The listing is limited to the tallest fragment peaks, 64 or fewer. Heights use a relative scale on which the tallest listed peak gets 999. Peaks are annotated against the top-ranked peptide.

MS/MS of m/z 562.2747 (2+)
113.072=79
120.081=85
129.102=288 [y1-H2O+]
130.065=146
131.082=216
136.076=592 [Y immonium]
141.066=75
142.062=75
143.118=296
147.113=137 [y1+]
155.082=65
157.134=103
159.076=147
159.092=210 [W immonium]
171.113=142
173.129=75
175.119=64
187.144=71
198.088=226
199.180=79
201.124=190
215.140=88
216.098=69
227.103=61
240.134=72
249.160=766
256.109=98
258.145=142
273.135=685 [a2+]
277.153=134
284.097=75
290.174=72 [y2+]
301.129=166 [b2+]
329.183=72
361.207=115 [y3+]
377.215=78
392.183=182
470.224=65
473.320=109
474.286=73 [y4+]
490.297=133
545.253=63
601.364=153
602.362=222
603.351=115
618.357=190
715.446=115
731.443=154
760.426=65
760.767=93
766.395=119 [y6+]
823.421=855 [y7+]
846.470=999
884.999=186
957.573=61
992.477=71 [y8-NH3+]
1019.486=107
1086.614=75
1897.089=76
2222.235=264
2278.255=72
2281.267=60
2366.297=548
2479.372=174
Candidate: NWGYELAE(me)K (good)
Modified residues: methylation on E8
Chemical formula: C52H74N12O16
Monoisotopic mass: 1122.5346 Da
Explained intensity: 30%
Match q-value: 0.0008
Species: Bacillus subtilis
Observed mass: 1122.535 Da

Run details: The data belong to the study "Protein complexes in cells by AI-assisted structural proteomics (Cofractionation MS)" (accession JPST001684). Species of origin: Bacillus subtilis subsp. subtilis str. 168. Conditions of this sample: strain: 168. Proteolytic enzyme: trypsin. The instrument in this experiment was Q Exactive.